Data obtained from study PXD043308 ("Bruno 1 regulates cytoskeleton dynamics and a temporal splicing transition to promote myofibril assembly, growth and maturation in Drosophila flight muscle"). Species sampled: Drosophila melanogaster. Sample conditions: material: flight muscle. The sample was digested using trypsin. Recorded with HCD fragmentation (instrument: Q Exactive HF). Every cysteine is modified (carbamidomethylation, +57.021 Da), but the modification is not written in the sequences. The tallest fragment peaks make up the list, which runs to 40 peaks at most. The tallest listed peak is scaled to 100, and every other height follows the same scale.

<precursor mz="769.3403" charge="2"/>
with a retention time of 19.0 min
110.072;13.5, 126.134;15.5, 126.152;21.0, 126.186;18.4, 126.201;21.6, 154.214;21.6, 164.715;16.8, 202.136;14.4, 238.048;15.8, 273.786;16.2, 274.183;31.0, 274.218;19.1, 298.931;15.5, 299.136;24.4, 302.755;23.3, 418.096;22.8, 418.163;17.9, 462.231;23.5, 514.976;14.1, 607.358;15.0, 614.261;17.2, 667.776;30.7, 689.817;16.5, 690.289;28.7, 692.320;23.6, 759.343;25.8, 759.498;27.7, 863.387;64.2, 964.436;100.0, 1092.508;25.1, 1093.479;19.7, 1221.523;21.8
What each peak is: {"462.231": "y4", "692.320": "y6 +TE", "863.387": "y8 +GN", "964.436": "y9 +T", "1092.508": "y10 +Q", "1221.523": "y11 +E", "299.136": "b4-18"}
Peptide matches:
1. TGGTEQTGNTETGER | 90%
Molecular formula: C58H96N20O29
Calculated monoisotopic mass: 1536.6652 Da
Matched intensity: 36%
Cleavages seen: 6 of 14
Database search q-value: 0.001
Species: Drosophila melanogaster
Residues the ladder does not order: T1-T4, G8-N9, T10-E11, T12-R15